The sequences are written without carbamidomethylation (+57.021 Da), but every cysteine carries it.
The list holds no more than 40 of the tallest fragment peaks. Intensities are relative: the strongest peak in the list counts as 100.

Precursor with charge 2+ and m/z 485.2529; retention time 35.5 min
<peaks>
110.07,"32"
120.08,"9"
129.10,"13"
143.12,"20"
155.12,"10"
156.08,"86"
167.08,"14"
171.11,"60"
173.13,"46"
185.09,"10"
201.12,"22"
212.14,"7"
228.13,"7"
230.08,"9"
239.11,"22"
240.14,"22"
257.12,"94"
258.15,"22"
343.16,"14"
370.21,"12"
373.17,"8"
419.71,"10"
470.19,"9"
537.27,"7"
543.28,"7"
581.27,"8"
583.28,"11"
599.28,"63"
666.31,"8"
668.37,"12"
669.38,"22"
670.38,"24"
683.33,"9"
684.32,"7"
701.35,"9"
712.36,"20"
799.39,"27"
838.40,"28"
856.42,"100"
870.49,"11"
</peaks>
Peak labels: 156.08 [y1], 257.12 [y2], 370.21 [y3], 599.28 [y5], 712.36 [y6], 799.39 [y7], 856.42 [y8], 171.11 [b2], 258.15 [b3], 239.11 [y2-H2O], 581.27 [y5-H2O], 838.40 [y8-H2O], 419.71 [y8-H2O 2+], 240.14 [b3-H2O], 143.12 [a2], 173.13 [int(SL-CO)], 201.12 [int(SL)], 228.13 [int(NI)], 230.08 [int(DN)], 343.16 [int(LDN)], 373.17 [int(GSLD)], 110.07 [immonium H]
Sequences that fit:
#1 IGSLDNITH (secure)
Mods: none
Formula: C41H68N12O15
Explained intensity: 79%
Taxon: Homo sapiens
Precursor neutral mass: 968.491 Da

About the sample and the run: Sample origin: Homo sapiens. Fragmentation | HCD.